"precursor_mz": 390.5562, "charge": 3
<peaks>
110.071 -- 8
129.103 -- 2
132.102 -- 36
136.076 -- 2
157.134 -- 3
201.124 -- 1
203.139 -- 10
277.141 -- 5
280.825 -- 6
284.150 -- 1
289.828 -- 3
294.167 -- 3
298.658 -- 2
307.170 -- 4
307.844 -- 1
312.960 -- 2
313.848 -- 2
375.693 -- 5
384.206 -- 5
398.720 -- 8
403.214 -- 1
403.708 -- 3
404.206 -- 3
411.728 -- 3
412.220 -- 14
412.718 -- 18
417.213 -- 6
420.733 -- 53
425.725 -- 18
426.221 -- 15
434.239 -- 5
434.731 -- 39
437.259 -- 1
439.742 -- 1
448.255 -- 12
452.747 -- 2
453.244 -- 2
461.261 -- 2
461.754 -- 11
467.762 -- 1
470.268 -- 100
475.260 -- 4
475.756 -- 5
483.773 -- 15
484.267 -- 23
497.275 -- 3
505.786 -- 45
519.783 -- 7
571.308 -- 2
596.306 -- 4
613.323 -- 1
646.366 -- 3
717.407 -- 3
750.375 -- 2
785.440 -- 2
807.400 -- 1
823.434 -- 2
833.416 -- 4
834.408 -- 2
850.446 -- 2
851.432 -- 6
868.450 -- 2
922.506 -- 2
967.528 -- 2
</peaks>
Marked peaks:
- b7²⁺, 434.731
- y1, 132.102
- b8²⁺, 484.267
- b7-H2O²⁺, 425.725
- b7-NH3²⁺, 426.221
- y2, 203.139
- imm(H), 110.071
- b9²⁺, 519.783
- b7-NH3, 851.432
- b6²⁺, 384.206
- b2-NH3, 277.141
- b8-NH3²⁺, 475.756
- b6-NH3²⁺, 375.693
- b4-NH3, 596.306
- b4²⁺, 307.170
- b8-H2O²⁺, 475.260
- b2, 294.167
- b6-NH3, 750.375
- b8, 967.528
- b4-NH3²⁺, 298.658
- b7, 868.450
- b7-H2O, 850.446
- imm(Y), 136.076
- b4, 613.323
Proposed sequence: HRYRPGTVAL
Confidence in the match: 0.99
Modified residues: none
Mass error: +0.2 ppm
Cleavages seen: 6 of 9
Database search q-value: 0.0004
Measured neutral mass: 1168.647 Da
Order not fixed by the main ion series: H1-R2, Y3-R4, P5-G6

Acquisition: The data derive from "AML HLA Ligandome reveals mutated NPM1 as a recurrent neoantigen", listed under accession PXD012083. The biological material was derived from Homo sapiens. Sample conditions: material: peripheral blood mononuclear cells; clinical group: acute myeloid leukemia; extract: HLA-bound peptides (immunoprecipitation). No digest: the peptides were measured without adding a protease. Fragmentation mode: HCD.